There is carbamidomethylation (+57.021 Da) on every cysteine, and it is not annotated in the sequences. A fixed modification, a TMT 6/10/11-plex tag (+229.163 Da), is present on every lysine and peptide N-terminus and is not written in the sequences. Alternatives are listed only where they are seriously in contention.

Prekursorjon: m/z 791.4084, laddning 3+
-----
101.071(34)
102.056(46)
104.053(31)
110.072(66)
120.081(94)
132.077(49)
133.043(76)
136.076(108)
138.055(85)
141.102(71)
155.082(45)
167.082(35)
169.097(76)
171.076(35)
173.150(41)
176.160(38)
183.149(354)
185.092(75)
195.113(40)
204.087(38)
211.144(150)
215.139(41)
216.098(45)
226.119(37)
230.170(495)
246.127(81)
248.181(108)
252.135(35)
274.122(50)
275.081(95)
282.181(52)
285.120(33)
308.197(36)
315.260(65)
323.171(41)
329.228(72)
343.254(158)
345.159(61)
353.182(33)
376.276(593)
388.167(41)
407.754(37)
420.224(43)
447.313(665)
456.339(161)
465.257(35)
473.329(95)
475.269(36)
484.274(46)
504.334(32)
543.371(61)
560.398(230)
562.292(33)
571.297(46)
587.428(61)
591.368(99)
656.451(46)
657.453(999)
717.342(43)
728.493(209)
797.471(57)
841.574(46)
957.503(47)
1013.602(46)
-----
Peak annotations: {"immonium C(cam)": 133.043, "AP-CO internal": 141.102, "AP internal": 169.097, "PL-CO internal": 183.149, "PL internal": 211.144, "TN internal": 216.098, "cleaved tag": 230.170, "CL-CO internal": 246.127, "CL internal": 274.122, "NC internal": 275.081, "LAP internal": 282.181, "a1": 315.260, "y4++": 329.228, "b1": 343.254, "CLA internal": 345.159, "y1": 376.276, "NCL internal": 388.167, "y2": 447.313, "b2": 456.339, "b3": 543.371, "y3": 560.398, "y4": 657.453, "y5": 728.493, "b6-H3PO4": 797.471, "y6": 841.574, "b7-H3PO4": 957.503}
Best candidate: IISNAS[Phospho]CTTNCLAPLAK (prob. 70%) / IISNASCTT[Phospho]NCLAPLAK (prob. 15%) / IISNASCT[Phospho]TNCLAPLAK (prob. 10%)
The site of the modification is ambiguous.
From protein: Glyceraldehyde-3-phosphate dehydrogenase (GAPDH, P04406)
Protein positions: 146-162
Species: Homo sapiens
Neutral mass: 2371.203 Da

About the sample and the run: Origin (species): Homo sapiens. Recorded for this sample: strain: MCF-7; material: cells; mixed conditions: estrogen; estrogen plus rapamycin. MS used: Q Exactive.